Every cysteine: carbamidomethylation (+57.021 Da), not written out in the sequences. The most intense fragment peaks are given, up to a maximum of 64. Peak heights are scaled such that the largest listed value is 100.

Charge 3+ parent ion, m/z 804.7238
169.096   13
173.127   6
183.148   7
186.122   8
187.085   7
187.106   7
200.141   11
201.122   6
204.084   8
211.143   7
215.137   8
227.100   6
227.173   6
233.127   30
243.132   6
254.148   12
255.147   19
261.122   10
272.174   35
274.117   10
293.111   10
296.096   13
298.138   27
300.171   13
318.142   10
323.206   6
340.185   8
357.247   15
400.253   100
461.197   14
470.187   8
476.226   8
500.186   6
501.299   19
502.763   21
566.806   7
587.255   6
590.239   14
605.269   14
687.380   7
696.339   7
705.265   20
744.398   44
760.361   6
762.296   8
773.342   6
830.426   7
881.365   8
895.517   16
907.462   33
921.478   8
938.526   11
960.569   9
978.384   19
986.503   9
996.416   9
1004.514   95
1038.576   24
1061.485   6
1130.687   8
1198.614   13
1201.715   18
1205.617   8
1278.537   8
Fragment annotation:
y4+	400.253
y9+	1004.514
y7+	744.398
a2+	272.174
y8+	907.462
int. PY-CO	233.127
int. PAE	298.138
y9++	502.763
int. PAEYED	705.265
y5+	501.299
int. PAEYE	590.239
int. PYGWT	605.269
int. PAEY	461.197
int. PA	169.096
b2+	300.171
int. PGV	254.148
int. PYG	318.142
int. PY	261.122
int. EY	293.111
y9-H2O+	986.503
y6+	687.380
int. LP	211.143
int. LP-CO	183.148
int. SL-CO	173.127
b6+	760.361
int. SL	201.122
Possible peptides:
#1 WLPAEYEDGFSLPYGWTPGVK	high
PTMs: none
Precursor mass error: +0.9 ppm
Matched intensity: 61%
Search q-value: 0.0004
Source protein: Myeloperoxidase (MPO, P05164)
Observed mass: 2411.150 Da
Stretches of unproven order: W1-L2, P3-Y6, E7-L12, P18-K21

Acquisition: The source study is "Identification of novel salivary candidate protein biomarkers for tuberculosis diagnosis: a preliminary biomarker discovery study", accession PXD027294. This sample is of Homo sapiens origin. Saliva from people presenting with symptoms suggestive of tuberculosis was profiled by label-free shotgun proteomics to find candidate diagnostic protein biomarkers. Eleven confirmed TB cases were age-matched with eleven patients with other respiratory diseases, and pooled TB and non-TB samples were also run. Salivary proteins methanol/chloroform precipitated, FASP trypsin digestion, C18 desalting; nanoLC C18 (60 min 6-40% acetonitrile gradient) on Q Exactive Orbitrap, top-10 data-dependent acquisition, positive mode. Experimental condition: material: saliva. Digestion was done with trypsin. Instrument used: Q Exactive. Fragmentation used: HCD.